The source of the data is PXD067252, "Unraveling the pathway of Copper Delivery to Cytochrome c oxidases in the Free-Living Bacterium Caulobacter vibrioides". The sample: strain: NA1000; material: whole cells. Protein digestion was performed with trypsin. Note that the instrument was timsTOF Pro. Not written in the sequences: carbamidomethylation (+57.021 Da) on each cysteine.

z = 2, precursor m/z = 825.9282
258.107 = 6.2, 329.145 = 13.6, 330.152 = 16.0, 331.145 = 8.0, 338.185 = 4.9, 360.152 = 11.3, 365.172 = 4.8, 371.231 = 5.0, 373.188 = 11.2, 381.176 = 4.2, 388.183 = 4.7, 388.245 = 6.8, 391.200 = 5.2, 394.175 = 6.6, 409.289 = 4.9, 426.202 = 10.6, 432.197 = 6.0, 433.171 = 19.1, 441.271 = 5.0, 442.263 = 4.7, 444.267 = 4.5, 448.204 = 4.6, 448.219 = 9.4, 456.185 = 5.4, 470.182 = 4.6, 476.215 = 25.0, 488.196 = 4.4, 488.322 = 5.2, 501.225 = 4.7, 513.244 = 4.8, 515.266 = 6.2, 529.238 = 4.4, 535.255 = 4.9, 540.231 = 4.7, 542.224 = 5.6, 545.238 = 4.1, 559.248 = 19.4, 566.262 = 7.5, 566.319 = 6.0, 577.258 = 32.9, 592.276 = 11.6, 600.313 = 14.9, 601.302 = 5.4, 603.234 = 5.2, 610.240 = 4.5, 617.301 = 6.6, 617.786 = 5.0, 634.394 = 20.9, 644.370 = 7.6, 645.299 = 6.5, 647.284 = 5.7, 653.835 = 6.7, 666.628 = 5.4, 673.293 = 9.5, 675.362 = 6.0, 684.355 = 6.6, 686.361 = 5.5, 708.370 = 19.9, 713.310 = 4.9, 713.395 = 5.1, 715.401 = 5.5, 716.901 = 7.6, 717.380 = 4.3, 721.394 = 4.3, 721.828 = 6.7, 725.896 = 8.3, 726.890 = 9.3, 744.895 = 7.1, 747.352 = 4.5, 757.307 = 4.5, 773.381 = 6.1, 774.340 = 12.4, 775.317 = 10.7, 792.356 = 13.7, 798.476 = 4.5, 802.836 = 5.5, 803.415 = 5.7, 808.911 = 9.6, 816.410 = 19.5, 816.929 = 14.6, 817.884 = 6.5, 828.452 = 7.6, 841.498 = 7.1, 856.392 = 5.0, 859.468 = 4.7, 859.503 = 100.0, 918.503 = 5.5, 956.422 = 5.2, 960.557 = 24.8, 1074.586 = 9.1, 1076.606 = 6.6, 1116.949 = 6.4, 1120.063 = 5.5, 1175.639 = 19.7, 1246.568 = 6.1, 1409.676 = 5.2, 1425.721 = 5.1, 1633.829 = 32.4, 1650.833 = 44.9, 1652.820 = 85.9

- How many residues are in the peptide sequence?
  Peptide length = 15 residues.

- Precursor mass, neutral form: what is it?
  By the relation M = (m/z − 1.00728) × 2, M is 1649.842 Da.

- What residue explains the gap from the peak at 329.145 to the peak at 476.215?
  Gap: 147.070 | Match: phenylalanine (F) | Residue mass: 147.068

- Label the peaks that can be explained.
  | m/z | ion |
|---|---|
| 634.39 | y5 |
| 859.50 | y8 |
| 960.56 | y9 |
| 1074.59 | y10 |
| 1175.64 | y11 |
| 725.90 | y13^2 |
| 329.15 | b3 |
| 476.22 | b4 |
| 577.26 | b5 |
| 792.36 | b7 |
| 371.23 | y3-17 |
| 717.38 | y13-17^2 |
| 559.25 | b5-18 |
| 673.29 | b6-18 |
| 774.34 | b7-18 |
| 775.32 | b7-17 |
| 1246.57 | b12-17 |
| 448.22 | a4 |
| 816.93 | p-18^2 |
| 373.19 | PGAF internal |
| 600.31 | PGAFVQ internal |

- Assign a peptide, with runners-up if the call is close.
  AEQFTNTPGAFVQLK (0.99)

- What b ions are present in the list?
  b3, b4, b5 and b7.

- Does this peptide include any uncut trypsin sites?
  There are none.

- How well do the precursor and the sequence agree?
  Error in ppm: +0.3 (calculated m/z 825.9279).

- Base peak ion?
  What appears at m/z 859.503 is y8, namely the last 8 residues (PGAFVQLK), charge 1+.